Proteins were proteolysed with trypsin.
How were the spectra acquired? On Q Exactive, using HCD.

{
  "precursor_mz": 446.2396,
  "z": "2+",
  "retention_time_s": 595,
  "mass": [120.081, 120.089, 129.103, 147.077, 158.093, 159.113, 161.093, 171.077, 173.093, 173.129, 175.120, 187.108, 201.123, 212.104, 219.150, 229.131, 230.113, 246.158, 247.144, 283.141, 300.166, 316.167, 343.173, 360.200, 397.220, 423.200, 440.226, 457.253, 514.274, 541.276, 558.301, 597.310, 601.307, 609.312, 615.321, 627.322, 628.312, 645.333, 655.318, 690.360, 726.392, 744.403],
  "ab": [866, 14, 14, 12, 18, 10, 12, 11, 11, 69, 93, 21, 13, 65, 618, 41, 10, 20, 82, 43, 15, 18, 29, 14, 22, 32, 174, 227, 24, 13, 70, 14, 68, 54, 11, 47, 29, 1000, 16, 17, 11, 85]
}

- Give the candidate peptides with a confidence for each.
  FVSTPNAR, 99%

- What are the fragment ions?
  120.081 -> immonium F, 158.093 -> y1-NH3, 159.113 -> internal VS-CO, 175.120 -> y1, 187.108 -> internal VS, 212.104 -> internal PN, 219.150 -> a2, 229.131 -> y4++, 246.158 -> y2, 247.144 -> b2, 283.141 -> internal PNA, 316.167 -> b3-H2O, 343.173 -> y3-NH3, 360.200 -> y3, 440.226 -> y4-NH3, 457.253 -> y4, 541.276 -> y5-NH3, 558.301 -> y5, 627.322 -> y6-H2O, 628.312 -> b6-H2O, 645.333 -> y6, 726.392 -> y7-H2O, 744.403 -> y7

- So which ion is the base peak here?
  You are looking at y6 at m/z 645.333, which corresponds to the last 6 residues (STPNAR), charge 1+.